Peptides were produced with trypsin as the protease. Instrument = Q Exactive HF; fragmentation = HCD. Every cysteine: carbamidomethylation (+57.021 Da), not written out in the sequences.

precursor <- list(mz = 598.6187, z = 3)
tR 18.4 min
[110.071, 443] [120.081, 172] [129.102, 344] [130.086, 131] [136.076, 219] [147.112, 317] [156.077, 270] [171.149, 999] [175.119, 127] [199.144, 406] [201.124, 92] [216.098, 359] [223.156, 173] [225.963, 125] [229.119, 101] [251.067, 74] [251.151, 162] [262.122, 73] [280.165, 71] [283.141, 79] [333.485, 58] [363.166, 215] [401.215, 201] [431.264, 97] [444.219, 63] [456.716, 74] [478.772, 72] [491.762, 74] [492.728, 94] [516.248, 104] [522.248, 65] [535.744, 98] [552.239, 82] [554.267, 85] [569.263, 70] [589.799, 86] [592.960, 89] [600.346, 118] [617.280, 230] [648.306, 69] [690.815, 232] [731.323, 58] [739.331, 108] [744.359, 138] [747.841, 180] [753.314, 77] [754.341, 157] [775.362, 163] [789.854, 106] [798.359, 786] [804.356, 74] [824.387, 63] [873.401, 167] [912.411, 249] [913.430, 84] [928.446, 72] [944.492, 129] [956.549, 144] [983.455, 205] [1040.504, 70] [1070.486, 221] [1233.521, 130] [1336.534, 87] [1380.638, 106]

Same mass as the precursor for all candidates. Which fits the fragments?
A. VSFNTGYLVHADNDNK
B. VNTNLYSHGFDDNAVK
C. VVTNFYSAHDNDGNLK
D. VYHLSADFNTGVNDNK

Chosen: C (VVTNFYSAHDNDGNLK). Number of matched b and y ions: 4 for A, 4 for B, 15 for C and 2 for D.

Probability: 0.99
Fragment annotation: imm(H) (110.071); imm(F) (120.081); y1-H2O (129.102); y1-NH3 (130.086); imm(Y) (136.076); y1 (147.112); a2 (171.149); b2 (199.144); int(VT) (201.124); int(TN) (216.098); int(NF) (262.122); int(TNF) (363.166); y4 (431.264); y8²⁺ (456.716); y10²⁺ (535.744); y11²⁺ (617.280); y12²⁺ (690.815); y13-NH3²⁺ (739.331); y13²⁺ (747.841); y7 (775.362); y14-NH3²⁺ (789.854); y14²⁺ (798.359); b15²⁺ (824.387); y8 (912.411); y9 (983.455); y10 (1070.486); y12 (1380.638)